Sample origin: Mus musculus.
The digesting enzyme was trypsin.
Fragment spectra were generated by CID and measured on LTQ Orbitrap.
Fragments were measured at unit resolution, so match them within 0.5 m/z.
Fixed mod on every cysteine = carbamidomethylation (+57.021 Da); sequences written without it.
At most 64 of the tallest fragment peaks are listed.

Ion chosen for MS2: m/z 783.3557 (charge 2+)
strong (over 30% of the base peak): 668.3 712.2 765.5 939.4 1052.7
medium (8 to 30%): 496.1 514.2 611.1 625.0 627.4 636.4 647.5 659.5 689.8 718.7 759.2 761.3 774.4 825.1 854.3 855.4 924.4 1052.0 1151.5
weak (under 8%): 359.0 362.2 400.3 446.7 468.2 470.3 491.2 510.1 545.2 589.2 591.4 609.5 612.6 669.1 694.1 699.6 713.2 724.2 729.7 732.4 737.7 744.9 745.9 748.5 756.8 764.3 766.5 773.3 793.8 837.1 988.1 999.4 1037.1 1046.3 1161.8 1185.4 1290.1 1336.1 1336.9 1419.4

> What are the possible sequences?
1) DDPSVINISDEM[Oxidation]SK (99%)

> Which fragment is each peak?
470.3 -> y8^2+, 496.1 -> b5-H2O, 510.1 -> y4, 514.2 -> b5, 625.0 -> y5, 627.4 -> b6, 659.5 -> y12-H2O^2+, 668.3 -> y12^2+, 694.1 -> y6-H2O, 712.2 -> y6, 713.2 -> y6 13C, 724.2 -> b7-NH3, 774.4 -> p-H2O^2+, 825.1 -> y7, 854.3 -> b8, 855.4 -> b8 13C, 924.4 -> b9-NH3, 939.4 -> y8, 1052.7 -> y9, 1151.5 -> y10, 1185.4 -> b11, 1419.4 -> b13